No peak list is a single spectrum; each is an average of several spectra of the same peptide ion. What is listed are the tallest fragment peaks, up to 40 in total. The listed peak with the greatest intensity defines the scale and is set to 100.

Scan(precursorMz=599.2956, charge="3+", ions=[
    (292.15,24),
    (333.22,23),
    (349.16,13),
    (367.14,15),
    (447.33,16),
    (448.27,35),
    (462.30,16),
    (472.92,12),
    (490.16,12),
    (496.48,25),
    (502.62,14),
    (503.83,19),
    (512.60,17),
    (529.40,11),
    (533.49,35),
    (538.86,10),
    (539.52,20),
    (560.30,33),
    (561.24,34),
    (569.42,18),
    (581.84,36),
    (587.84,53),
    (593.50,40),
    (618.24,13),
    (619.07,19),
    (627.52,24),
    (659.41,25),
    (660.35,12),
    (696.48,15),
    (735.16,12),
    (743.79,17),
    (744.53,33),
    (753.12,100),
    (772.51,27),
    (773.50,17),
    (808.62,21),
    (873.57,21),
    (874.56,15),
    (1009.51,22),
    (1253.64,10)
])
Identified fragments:
y3: 333.22
y4: 448.27
y5: 561.24
y6: 660.35
y7: 773.50
y12: 1253.64
y12 2+: 627.52
y15 2+: 753.12
y15 3+: 502.62
b2: 292.15
b3: 349.16
b10 2+: 512.60
b12 2+: 618.24
precursor-H2O 3+: 593.50
Proposed peptide: YQGGHNAGHTLVIN[Deamidated]GEK
Assignment confidence: tentative
Next best: YQGGHN[Deamidated]AGHTLVINGEK, doubtful

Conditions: This one is from Escherichia coli. Note that fragmentation was by HCD. Fragment m/z values are accurate only to about 0.5.